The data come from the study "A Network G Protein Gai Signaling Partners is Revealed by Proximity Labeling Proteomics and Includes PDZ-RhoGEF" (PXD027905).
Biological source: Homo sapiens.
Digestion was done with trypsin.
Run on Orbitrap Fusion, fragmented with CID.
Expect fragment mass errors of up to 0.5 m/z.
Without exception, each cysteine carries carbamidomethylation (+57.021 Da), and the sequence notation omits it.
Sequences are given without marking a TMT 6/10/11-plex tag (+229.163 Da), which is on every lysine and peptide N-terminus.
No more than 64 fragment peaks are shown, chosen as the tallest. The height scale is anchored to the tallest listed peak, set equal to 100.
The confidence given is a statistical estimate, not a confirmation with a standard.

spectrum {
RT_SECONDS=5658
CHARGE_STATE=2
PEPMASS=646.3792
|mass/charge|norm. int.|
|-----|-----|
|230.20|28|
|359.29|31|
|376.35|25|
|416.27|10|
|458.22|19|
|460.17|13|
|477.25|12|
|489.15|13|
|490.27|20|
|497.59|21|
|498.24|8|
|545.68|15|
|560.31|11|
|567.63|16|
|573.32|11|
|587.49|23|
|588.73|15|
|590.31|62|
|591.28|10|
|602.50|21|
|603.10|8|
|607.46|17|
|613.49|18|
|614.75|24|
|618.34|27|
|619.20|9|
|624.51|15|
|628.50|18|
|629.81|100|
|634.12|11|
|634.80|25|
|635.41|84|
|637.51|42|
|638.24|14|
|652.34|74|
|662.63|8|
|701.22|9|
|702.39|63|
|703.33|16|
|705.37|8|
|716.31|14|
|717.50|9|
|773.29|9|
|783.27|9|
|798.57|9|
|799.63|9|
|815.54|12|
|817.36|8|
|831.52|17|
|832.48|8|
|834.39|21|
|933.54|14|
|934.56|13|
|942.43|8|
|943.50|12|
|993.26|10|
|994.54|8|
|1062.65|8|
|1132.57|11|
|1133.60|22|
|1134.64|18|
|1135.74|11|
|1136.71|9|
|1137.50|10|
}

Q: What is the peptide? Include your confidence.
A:
1) EVEDLTK, 0.99

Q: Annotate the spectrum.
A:
- b4, 702.39
- y3, 590.31
- prec-18^2, 637.51
- b1, 359.29
- y1, 376.35
- b3, 587.49
- y5, 834.39
- b2, 458.22
- b4 13C, 703.33
- y6, 933.54
- b5, 815.54
- y2, 477.25
- y3-17, 573.32
- y3 13C, 591.28
- y4, 705.37
- y5-17, 817.36

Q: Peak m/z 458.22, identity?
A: The m/z 458.22 peak is b2, meaning the first 2 residues (EV), charge 1+.